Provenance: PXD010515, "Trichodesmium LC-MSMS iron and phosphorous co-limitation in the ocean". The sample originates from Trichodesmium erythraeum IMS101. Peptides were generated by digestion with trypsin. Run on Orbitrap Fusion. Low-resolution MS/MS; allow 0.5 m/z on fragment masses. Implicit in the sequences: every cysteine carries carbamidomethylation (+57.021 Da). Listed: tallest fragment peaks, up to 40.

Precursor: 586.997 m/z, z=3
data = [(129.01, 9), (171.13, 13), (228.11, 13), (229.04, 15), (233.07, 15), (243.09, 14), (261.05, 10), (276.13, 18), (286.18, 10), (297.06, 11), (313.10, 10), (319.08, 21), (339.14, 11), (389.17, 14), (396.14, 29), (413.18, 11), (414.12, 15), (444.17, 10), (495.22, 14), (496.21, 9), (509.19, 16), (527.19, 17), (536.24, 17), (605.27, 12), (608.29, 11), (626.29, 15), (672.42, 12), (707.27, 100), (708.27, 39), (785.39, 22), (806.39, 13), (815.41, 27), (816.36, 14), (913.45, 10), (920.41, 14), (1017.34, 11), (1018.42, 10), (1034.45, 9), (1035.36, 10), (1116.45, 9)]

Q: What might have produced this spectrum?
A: LGGLSVVVNNVGNFLEK
Est. probability: 99%

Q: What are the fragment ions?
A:
  129.01 y1-H2O
  171.13 b2
  228.11 b3
  276.13 y2
  389.17 y3
  527.19 b6
  536.24 y4
  626.29 b7
  707.27 y6
  708.27 y6 iso1
  806.39 y7
  920.41 y8
  1034.45 y9

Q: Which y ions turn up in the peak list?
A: y2, y3, y4, y6, y7, y8 and y9.

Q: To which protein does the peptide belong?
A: Dihydropteridine reductase (Tery_0696, Q118E3), residues 78 to 94.

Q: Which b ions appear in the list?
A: b2, b3, b6 and b7.